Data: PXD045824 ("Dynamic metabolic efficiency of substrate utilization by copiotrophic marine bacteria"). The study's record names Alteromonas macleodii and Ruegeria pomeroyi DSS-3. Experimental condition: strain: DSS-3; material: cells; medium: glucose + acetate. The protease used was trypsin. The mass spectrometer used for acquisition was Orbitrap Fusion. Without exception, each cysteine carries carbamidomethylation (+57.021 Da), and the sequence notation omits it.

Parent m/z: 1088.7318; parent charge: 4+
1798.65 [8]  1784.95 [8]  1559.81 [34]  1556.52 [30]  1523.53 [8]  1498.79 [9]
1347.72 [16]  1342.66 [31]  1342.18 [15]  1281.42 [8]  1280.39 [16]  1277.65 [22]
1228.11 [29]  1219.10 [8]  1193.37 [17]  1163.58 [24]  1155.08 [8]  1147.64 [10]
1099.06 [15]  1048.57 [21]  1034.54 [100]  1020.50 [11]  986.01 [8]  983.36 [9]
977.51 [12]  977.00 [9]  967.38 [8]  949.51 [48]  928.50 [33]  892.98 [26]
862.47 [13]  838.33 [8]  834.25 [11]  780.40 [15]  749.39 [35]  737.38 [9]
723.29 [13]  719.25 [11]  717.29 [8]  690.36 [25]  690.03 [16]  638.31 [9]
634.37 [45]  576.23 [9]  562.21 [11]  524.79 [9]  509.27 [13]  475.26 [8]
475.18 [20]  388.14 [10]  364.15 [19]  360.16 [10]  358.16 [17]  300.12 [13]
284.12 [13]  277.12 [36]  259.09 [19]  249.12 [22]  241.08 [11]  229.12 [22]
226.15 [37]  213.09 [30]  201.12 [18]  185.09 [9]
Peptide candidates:
- FESPDFDEDDEDDIEVEEEPDAPKPDAEVVSLDSFRKP, firm, 99%
PTMs: none
Chemical formula: C188H275N43O76
Precursor error: +0.1 ppm
Explained intensity: 86%
Cleavages seen: 24 of 37
Organism: Ruegeria pomeroyi
Order not shown by the fragments: F1-E2, P4-D5, D9-D13, P23-K24, P25-D26, A27-E28, S34-P38
Fragment assignments: 185.09 is int SP | 201.12 is int SL | 213.09 is int PD | 226.15 is y2-18 | 229.12 is int DI | 241.08 is int EE-18 | 249.12 is a2 | 259.09 is int EE | 277.12 is b2 | 284.12 is int PDA | 300.12 is int SPD | 358.16 is int DIE | 360.16 is int PDF | 364.15 is b3 | 388.14 is int EEE | 475.18 is int PDFD | 475.26 is y8^2+ | 509.27 is int PDAPK | 524.79 is y9^2+ | 576.23 is b5 | 634.37 is y5 | 638.31 is int PKPDAE | 690.03 is y19^3+ | 690.36 is y19^3+ M+1 | 719.25 is int PDFDED | 723.29 is b6 | 749.39 is y6 | 780.40 is y14^2+ | 838.33 is b7 | 862.47 is y7 | 892.98 is y16^2+ | 928.50 is y17^2+ | 949.51 is y8 | 967.38 is b8 | 977.00 is y18-18^2+ | 986.01 is y18^2+ | 1034.54 is y19^2+ | 1048.57 is y9 | 1099.06 is y20^2+ | 1147.64 is y10 | 1155.08 is y21-17^2+ | 1163.58 is y21^2+ | 1219.10 is y22-18^2+ | 1228.11 is y22^2+ | 1277.65 is y23^2+ | 1342.18 is y24^2+ | 1347.72 is y12 | 1556.52 is b13 | 1559.81 is y14 | 1784.95 is y16 | 1798.65 is b15